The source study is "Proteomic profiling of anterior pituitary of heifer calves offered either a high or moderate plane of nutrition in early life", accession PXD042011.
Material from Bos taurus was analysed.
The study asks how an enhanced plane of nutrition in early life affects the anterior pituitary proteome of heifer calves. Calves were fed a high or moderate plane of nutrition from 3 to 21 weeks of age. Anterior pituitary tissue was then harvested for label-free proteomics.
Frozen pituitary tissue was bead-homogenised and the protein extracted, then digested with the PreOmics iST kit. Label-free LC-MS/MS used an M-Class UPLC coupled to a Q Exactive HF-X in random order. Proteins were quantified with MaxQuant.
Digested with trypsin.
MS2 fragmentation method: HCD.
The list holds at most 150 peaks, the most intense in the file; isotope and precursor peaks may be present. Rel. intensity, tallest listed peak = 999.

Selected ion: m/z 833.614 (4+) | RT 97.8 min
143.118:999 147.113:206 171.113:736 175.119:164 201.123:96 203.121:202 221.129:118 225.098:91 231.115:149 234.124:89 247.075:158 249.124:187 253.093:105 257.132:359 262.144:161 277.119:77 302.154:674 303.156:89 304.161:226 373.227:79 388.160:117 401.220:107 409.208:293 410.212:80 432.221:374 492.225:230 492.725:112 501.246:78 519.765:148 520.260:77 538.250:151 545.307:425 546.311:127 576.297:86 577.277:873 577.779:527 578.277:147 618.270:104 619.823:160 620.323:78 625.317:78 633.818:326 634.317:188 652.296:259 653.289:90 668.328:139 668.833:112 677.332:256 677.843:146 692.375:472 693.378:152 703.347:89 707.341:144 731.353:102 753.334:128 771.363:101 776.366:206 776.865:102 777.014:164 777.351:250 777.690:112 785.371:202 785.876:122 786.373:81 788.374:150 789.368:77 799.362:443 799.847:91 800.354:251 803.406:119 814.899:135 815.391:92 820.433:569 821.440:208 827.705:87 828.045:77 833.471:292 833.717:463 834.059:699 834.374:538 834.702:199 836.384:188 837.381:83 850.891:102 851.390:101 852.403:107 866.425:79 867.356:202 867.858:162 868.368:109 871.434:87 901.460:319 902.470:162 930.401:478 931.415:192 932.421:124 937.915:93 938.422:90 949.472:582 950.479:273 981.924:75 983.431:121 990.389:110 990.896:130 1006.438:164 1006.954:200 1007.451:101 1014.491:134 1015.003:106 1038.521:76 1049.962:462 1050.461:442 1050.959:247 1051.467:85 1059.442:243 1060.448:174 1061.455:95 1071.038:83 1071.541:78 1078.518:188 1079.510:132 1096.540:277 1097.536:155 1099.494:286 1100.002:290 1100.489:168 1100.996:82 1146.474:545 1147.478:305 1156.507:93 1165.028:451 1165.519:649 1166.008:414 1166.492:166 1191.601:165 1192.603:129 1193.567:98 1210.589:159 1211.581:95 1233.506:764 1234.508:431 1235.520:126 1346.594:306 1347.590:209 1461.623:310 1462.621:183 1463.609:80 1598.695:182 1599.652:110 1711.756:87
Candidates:
#1 FTLDC(+305.07)THPVEDGIMDAANFEQFLQER | favoured
Precursor neutral mass: 3330.427 Da
Interpreted peaks:
mz,ion
302.154,GIM internal
949.472,y7
820.433,y6
692.375,y5
1165.028,y20-17^2
545.307,y4
432.221,y3
1096.540,y8
950.479,y7 isotope
304.161,y2
821.440,y6 isotope
867.356,b13^2
1006.954,y17^2
1078.518,y8-18
249.124,b2
1598.695,y13
175.119,y1
867.858,b13^2 isotope
1210.589,y9
1097.536,y8 isotope
693.378,y5 isotope
231.115,b2-18
668.328,y11-17^2
990.896,b15^2 isotope
546.311,y4 isotope
803.406,y6-17
221.129,a2
668.833,y11-17^2 isotope
990.389,b15^2
868.368,b13^2 2nd isotope
1007.451,y17^2 isotope
1193.567,y9-17
303.156,GIM internal isotope